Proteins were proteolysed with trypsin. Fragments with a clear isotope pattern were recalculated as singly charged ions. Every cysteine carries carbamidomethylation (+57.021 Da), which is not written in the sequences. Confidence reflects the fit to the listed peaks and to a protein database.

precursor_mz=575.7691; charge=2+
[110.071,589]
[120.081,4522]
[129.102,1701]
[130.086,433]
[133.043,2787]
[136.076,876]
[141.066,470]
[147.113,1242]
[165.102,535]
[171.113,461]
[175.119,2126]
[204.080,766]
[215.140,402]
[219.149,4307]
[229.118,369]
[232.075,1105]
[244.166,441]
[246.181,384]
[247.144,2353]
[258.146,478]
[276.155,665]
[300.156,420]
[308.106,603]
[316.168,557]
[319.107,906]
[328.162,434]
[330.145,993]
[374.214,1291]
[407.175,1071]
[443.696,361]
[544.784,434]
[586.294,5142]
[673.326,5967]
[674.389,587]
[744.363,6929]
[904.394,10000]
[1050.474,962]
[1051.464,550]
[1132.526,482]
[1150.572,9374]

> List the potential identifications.
VFCASPDQAR - 99%

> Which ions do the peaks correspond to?
175.119 is y1; 374.214 is y3; 586.294 is y5; 673.326 is y6; 744.363 is y7; 904.394 is y8; 1051.464 is y9; 247.144 is b2; 407.175 is b3; 328.162 is y6-H2O 2+; 443.696 is y8-H2O 2+; 219.149 is a2; 204.080 is internal-CA-CO; 232.075 is internal-CA; 308.106 is internal-FC; 319.107 is internal-CAS; 120.081 is imm(F); 133.043 is imm(C(cam))